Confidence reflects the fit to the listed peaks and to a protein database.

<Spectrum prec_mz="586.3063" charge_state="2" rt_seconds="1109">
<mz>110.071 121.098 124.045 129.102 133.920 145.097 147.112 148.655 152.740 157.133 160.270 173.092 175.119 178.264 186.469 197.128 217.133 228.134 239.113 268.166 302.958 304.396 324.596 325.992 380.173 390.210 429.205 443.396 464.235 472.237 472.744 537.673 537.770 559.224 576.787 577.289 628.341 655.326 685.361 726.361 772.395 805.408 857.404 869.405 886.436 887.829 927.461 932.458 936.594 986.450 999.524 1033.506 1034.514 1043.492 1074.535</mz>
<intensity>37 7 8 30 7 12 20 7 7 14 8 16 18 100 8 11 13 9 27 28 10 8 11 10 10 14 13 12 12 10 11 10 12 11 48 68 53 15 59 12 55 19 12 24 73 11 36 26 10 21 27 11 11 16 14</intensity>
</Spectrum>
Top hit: ATLNSGPGAQQK
How sure: 99%
Mods: none
Formula: C48H82N16O18
Mass error: -1.1 ppm
Explained intensity: 34%
Bond coverage: 6 of 11
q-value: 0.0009
Source protein: CAP-Gly domain containing linker protein 2 (CLIP2, A0A096MZQ8)
Position in protein: 633-644
Order taken from the database: A1-T2, P7-Q11
Annotation: 129.102 is y1-H2O, 145.097 is a2, 147.112 is y1, 173.092 is b2, 268.166 is b3-H2O, 628.341 is y6, 685.361 is y7, 772.395 is y8, 869.405 is y9-NH3, 886.436 is y9, 999.524 is y10

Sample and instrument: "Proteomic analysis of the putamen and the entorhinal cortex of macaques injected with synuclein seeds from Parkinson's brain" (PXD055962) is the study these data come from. Sample conditions: organism: Papio (baboon). Peptides were generated by digestion with trypsin. Instrument = Orbitrap Fusion Lumos; fragmentation = HCD.